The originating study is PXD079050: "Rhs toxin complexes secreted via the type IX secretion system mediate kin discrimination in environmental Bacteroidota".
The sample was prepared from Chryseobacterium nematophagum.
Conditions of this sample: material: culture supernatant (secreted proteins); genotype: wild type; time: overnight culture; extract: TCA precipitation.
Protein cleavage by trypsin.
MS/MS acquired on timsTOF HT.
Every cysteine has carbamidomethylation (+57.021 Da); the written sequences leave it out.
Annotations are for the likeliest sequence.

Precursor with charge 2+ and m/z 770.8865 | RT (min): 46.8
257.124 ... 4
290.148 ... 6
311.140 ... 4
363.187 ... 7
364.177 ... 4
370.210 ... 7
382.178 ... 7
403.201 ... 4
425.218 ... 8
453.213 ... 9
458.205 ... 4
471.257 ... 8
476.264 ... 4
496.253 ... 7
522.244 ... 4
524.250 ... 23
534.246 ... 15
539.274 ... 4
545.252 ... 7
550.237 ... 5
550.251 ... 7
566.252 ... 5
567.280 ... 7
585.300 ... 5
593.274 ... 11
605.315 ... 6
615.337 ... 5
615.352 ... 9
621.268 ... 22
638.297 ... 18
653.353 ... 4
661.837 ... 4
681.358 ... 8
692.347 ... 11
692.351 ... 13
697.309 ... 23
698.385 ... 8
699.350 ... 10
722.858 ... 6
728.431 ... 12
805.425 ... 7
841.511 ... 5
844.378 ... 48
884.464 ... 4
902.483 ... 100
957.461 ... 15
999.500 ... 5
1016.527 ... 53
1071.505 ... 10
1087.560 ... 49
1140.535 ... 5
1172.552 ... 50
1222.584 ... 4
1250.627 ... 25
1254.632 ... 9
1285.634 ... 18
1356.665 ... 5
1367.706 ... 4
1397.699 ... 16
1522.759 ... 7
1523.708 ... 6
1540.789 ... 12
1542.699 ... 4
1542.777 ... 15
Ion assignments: 290.148 (b3+) | 311.140 (internal FY) | 363.187 (y3+) | 382.178 (internal AFY) | 425.218 (a4+) | 453.213 (b4+) | 476.264 (y4+) | 496.253 (a5+) | 524.250 (b5+) | 605.315 (y5+) | 621.268 (b6-NH3+) | 638.297 (b6+) | 692.347 (y6+) | 699.350 (y12++) | 805.425 (y7+) | 884.464 (y8-H2O+) | 902.483 (y8+) | 999.500 (y9-NH3+) | 1016.527 (y9+) | 1087.560 (y10+) | 1250.627 (y11+) | 1397.699 (y12+)
Putative IDs:
#1 AAFYANPLSELSQ(+0.98)K with an M+1 precursor	90%
Modifications: deamidation on Q13
Molecular formula: C70H106N16O23
Theoretical neutral mass: 1538.7617 Da
Intensity explained: 49%
Bonds covered: 10 of 13
Order not fixed by the main ion series: S12-K14